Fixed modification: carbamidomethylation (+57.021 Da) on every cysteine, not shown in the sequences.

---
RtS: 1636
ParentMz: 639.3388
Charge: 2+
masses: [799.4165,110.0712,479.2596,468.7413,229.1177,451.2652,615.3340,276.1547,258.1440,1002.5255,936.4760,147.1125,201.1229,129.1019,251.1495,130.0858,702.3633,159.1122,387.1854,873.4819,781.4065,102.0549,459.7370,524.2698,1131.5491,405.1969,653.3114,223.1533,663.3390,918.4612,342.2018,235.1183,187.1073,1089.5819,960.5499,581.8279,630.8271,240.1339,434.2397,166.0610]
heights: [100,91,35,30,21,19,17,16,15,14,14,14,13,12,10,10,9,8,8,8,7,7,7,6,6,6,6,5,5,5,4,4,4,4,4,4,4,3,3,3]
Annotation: 799.42 -> y_7, 110.07 -> immonium H, 479.26 -> b_4, 468.74 -> y_8++, 229.12 -> b_2, 451.27 -> a_4, 615.33 -> y_5, 276.15 -> y_2, 258.14 -> y_2-H2O, 1002.53 -> b_9, 936.48 -> y_8, 147.11 -> y_1, 201.12 -> a_2, 129.10 -> y_1-H2O, 251.15 -> int LH, 130.09 -> y_1-NH3, 702.36 -> y_6, 387.19 -> y_3-H2O, 873.48 -> b_8, 781.41 -> y_7-H2O, 102.05 -> immonium E, 459.74 -> y_8-H2O++, 524.27 -> int PSPIE, 405.20 -> y_3, 653.31 -> int PSPIEE, 223.15 -> int LH-CO, 663.34 -> b_6, 918.46 -> y_8-H2O, 342.20 -> b_3, 235.12 -> int HP, 581.83 -> y_10++, 630.83 -> prec-NH3++
Match: DLLHPSPIEEK
Probability correct: 0.99
Other possibilities: none
Modifications: none; Precursor mass error: -2.6 ppm; Bond coverage: 9 of 10

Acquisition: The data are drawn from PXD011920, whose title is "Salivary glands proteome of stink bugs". Salivary glands of four mature females per species dissected, sonicated in extraction buffer, centrifuged; reduced, alkylated, 2D Clean-Up Kit, in-solution trypsin digestion; nanoLC-ESI Q Exactive Plus, positive mode. Experimental condition: material: salivary glands (mature females); extract: soluble protein, trypsin digest. Protease used: trypsin. The measurements were made on Q Exactive Plus.